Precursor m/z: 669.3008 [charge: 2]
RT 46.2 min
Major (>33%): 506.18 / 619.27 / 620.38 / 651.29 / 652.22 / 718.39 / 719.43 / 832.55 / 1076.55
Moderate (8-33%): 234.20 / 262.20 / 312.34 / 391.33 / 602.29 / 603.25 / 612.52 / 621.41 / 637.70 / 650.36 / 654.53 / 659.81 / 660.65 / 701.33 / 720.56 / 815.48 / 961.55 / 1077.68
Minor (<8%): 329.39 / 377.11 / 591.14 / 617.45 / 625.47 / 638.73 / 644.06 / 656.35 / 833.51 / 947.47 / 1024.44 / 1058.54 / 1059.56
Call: NFDEIVNDSER
Confidence: confident
PTMs: none; Molecular formula: C55H84N16O23; Precursor mass error: -1.8 ppm; Intensity explained: 72%; Precursor neutral mass: 1336.587 Da; Order not shown by the fragments: N7-D8, S9-R11
Peak identities: 719.43 y6; 620.38 y5; 1076.55 y9; 832.55 y7; 619.27 b5; 506.18 b4 or y4; 718.39 b6; 660.65 parent-18^2; 701.33 b6-17 or y6-18; 602.29 b5-17 or y5-18; 961.55 y8; 720.56 y6 isotope; 621.41 y5 isotope; 1077.68 y9 isotope; 391.33 y3; 815.48 b7-17 or y7-17; 262.20 b2; 234.20 a2; 612.52 y10^2; 377.11 b3; 1058.54 y9-18; 947.47 b8; 833.51 y7 isotope

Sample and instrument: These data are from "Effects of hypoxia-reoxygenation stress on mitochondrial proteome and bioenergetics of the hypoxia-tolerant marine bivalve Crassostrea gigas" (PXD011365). The sample was obtained from Magallana gigas. Recorded for this sample: material: gill mitochondria. Cleaved with trypsin. The fragments were produced by CID. Low-resolution MS/MS; allow 0.5 m/z on fragment masses.